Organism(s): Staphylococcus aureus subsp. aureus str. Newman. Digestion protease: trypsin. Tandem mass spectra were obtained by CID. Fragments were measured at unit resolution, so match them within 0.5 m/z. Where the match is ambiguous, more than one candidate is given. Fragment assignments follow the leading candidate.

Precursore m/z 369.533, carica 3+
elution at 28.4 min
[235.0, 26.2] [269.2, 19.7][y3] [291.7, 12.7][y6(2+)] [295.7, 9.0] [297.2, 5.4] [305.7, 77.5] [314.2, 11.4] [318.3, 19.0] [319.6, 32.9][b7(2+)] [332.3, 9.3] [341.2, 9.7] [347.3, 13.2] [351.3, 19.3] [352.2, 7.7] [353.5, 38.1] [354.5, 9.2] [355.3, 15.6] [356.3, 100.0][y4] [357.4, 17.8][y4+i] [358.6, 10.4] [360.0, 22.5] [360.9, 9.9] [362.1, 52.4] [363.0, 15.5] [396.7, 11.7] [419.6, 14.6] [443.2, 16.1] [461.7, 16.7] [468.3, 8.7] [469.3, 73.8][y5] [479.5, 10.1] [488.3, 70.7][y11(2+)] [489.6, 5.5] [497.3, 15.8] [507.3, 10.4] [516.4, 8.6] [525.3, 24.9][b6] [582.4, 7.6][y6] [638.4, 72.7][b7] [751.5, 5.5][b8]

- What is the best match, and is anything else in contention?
  MGHAGAIISGGK(+8) [0.99]

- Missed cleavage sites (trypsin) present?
  It has none.

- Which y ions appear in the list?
  y3, y4, y5, y6 and y11.